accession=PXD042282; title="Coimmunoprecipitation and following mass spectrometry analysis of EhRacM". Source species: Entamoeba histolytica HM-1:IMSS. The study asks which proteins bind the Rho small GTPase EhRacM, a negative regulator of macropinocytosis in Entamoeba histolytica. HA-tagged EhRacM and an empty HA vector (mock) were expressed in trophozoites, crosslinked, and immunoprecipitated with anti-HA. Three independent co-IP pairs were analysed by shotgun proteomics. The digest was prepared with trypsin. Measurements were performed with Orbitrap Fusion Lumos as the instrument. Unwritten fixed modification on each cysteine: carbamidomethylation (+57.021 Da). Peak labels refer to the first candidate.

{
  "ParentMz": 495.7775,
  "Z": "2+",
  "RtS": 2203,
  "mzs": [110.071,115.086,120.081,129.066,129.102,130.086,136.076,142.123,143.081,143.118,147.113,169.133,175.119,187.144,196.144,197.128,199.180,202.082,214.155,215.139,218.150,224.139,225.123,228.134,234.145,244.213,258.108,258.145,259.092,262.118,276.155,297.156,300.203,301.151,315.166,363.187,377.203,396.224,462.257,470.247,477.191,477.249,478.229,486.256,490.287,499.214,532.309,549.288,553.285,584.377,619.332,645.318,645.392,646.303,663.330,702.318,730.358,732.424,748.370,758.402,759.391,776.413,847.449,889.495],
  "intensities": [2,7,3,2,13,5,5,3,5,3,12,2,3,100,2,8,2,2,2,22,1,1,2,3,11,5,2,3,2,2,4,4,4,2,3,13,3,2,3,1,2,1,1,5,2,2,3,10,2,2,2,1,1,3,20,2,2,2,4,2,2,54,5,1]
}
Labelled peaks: y_1 +K (147.113) | y_2 +E (276.155) | y_3 +S (363.187) | y_4 +V (462.257) | y_5 +S (549.288) | y_6 +N (663.330) | y_7 +I (776.413) | y_8 +I (889.495) | b_2 +TI (215.139) | y_1-H2O (129.102) | y_1-NH3 (130.086) | y_2-H2O (258.145) | y_6-H2O (645.318) | y_6-NH3 (646.303) | y_7-H2O (758.402) | y_7-NH3 (759.391) | b_2-H2O (197.128) | a_2 (187.144) | internal NS (202.082) | internal IN (228.134) | internal INS-H2O (297.156) | internal NSV (301.151) | internal INS (315.166)
Possible peptides:
1. TIINSVSEK (confidence 99%)
Mods: none; Chemical formula: C42H75N11O16; Calculated monoisotopic mass: 989.5393 Da; Precursor mass error: +1.1 ppm; Explained intensity: 72%; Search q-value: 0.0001; Source protein: Triosephosphate isomerase (TPI, O02611); Residues: 252-260
Looks chimeric with: AADSINSLAK (2+), giving b_2 (143.081) | y_2 (218.150) | b_3 (258.108) | y_5 (532.309) | y_6 (645.392) | y_7 (732.424) | y_8 (847.449)